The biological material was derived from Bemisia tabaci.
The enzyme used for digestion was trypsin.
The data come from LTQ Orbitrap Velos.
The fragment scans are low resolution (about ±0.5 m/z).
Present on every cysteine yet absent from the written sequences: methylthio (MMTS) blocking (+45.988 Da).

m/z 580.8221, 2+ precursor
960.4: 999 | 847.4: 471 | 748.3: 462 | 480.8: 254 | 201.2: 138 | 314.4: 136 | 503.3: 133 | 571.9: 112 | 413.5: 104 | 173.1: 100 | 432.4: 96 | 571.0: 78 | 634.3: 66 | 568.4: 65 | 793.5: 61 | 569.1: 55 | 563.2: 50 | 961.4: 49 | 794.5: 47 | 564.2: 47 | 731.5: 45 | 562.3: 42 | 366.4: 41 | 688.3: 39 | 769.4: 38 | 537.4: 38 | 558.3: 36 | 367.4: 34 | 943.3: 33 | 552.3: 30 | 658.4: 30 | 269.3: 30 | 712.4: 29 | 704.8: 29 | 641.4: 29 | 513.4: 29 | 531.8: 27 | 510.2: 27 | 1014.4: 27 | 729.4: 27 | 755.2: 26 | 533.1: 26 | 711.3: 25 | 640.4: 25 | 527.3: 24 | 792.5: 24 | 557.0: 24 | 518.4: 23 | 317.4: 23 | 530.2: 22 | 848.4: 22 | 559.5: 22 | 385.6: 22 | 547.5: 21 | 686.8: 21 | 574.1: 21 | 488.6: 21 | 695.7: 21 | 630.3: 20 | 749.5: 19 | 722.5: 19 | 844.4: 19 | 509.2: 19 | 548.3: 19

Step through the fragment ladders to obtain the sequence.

For precursor m/z 580.8221 and charge 2+: neutral mass 1159.630 Da.

y series read C-terminus first; origin at water plus a proton (19.018):
y? 432.4: +413.4 = a stretch that the mass alone does not identify
y? 503.3: +70.9 = A
y? 634.3: +131.0 = M
y? 748.3: +114.0 = N
y? 847.4: +99.1 = V
y? 960.4: +113.0 = L/I
From the final y ion to the whole peptide (MH+): 200.2 = a gap (could be A + E, or L/I + S, or T + V, in either order)

The b-ion series, read from the N-terminus, with a start of 1.007 (one proton):
b2 201.2: +200.2 = a gap (could be A + E, or L/I + S, or T + V, in either order)
b3 314.4: +113.2 = L/I
b4 413.5: +99.1 = V
b5 527.3: +113.8 = N
b6 658.4: +131.1 = M
b7 729.4: +71.0 = A
b8 844.4: +115.0 = D
b10 1014.4: +170.0 = a gap (could be A + V, or G + L/I, in either order)
Delta mass, final b ion to full peptide (MH+ minus water): 128.2 = K/Q

Result: {200.2}LVNMAD{170.0}(K/Q), incomplete where a mass is shown. Read L as L or I.

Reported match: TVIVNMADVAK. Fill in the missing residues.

Gap 200.2 -> TV (200.116)
Gap 170.0 -> VA (170.106)
Calculated mass 1159.627 Da; observed 1159.630 Da.

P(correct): 99%
What each peak is: y4 at 432.4, y5 at 503.3, y6 at 634.3, y7 at 748.3, y8 at 847.4, y9 at 960.4, y9++ at 480.8, b2 at 201.2, b3 at 314.4, b4 at 413.5, b5 at 527.3, b6 at 658.4, b7 at 729.4, b8 at 844.4, b10 at 1014.4, b5-H2O at 509.2, b5-NH3 at 510.2, b6-H2O at 640.4, b6-NH3 at 641.4, b7-H2O at 711.3, b7-NH3 at 712.4, a2 at 173.1, parent-H2O++ at 571.9, y7 isotope at 749.5, y8 isotope at 848.4, y9 isotope at 961.4